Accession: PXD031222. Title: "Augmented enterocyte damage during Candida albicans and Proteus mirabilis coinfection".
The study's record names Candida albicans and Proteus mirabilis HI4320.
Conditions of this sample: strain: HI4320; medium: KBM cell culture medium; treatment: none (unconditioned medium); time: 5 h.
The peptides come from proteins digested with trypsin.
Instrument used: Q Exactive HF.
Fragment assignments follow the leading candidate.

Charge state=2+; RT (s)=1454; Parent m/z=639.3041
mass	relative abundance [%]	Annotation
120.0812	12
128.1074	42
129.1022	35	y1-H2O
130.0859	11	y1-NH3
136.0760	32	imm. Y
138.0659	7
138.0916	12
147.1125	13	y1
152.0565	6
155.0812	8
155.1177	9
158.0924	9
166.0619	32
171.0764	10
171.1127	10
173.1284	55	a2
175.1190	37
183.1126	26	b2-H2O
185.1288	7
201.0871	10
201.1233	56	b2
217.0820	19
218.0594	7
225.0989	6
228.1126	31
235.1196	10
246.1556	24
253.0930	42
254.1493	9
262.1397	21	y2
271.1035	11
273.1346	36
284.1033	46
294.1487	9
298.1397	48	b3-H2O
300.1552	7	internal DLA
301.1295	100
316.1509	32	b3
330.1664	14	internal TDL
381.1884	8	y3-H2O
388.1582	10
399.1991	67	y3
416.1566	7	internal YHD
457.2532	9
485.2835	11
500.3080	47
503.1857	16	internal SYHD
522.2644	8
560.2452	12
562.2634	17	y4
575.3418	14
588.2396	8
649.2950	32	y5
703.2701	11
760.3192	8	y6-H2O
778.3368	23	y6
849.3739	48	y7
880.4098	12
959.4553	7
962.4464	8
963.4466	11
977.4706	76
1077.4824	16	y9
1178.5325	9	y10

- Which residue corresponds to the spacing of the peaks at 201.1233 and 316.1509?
  The observed gap, 115.0276, agrees with the residue mass of aspartate (D), 115.0269.

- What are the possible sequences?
  VTDLAESYHDK
Match confidence: 99%
Other candidates: nothing close

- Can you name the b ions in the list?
  b2 and b3.